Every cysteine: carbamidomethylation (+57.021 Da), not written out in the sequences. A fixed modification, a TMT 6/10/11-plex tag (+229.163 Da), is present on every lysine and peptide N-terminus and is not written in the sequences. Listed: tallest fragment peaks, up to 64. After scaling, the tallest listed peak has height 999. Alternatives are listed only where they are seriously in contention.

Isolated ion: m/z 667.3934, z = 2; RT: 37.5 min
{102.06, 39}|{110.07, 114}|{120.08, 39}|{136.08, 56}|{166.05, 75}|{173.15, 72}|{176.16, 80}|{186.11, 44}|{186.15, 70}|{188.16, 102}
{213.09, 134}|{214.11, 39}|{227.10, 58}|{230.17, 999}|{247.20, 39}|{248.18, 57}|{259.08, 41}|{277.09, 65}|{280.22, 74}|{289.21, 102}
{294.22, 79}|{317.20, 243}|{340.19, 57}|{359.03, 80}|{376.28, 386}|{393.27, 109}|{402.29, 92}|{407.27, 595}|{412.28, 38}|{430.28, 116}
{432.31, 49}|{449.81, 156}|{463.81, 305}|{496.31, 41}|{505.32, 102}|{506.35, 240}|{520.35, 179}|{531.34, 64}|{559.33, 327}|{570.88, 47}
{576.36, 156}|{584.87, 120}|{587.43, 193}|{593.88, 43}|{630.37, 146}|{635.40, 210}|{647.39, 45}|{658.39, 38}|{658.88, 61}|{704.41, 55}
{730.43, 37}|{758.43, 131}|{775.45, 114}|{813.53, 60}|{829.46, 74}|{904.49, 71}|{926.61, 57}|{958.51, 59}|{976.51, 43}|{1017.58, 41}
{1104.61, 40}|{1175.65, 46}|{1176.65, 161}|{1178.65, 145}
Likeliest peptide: SLEAQAEK
Reliability: firm
Precursor error: +5.1 ppm | Measured neutral mass: 1332.772 Da
Annotation: 102.06 = imm. E | 230.17 = intact tag | 289.21 = a1 | 317.20 = b1 | 376.28 = y1 | 402.29 = a2 | 412.28 = b2-H2O | 430.28 = b2 | 505.32 = y2 | 531.34 = a3 | 559.33 = b3 | 576.36 = y3 | 630.37 = b4 | 658.39 = prec-H2O^2+ | 658.88 = prec-NH3^2+ | 704.41 = y4 | 730.43 = a5 | 758.43 = b5 | 775.45 = y5 | 829.46 = b6 | 904.49 = y6 | 958.51 = b7 | 1017.58 = y7

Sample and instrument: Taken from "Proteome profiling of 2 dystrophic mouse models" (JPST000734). The sample analysed here came from Mus musculus. The sample: strain: C57BL/6 background; material: tibialis anterior muscle; health: mixed: healthy and Duchenne muscular dystrophy models; time: 80 weeks of age; multiplexed genotypes: wild type, mdx, mdx52 (3 mice each); fraction: IEF fraction 53. Digestion: trypsin. Acquisition details: instrument Q Exactive, fragmentation HCD.